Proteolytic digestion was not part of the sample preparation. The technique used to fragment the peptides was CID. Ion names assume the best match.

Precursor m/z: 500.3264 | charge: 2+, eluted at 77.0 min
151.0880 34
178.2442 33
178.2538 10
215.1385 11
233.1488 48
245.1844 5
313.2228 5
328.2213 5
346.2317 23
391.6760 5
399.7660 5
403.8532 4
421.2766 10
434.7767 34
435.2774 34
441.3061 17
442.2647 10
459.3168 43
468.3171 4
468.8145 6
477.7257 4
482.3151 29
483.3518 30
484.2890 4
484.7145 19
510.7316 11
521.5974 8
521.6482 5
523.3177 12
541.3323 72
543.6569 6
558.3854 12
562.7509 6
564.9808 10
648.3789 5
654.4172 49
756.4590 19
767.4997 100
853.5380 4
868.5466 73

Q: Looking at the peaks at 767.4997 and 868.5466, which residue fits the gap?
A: Peak-to-peak difference 101.0469; matches threonine (T), residue mass 101.0477.

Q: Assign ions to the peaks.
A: 233.1488 y2 +TL, 346.2317 y3 +L, 459.3168 y4 +L, 558.3854 y5 +V, 313.2228 b3 +KAI, 442.2647 b4 +E, 541.3323 b5 +V, 654.4172 b6 +L, 767.4997 b7 +L, 868.5466 b8 +T, 434.7767 b8^2, 215.1385 y2-H2O, 328.2213 y3-H2O, 441.3061 y4-H2O, 853.5380 y8-H2O, 523.3177 b5-H2O, 435.2774 b8^2 iso1

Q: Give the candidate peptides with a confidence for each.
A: KAIEVLLTL (firm)

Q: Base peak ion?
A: Peak m/z 767.4997 -> b7: the first 7 residues (KAIEVLL), charge 1+.

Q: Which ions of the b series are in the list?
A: b3, b4, b5, b6, b7 and b8.

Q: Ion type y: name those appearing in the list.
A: y2, y3, y4 and y5.

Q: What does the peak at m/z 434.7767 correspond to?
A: That peak, m/z 434.7767, is b8^2: the first 8 residues (KAIEVLLT), charge 2+.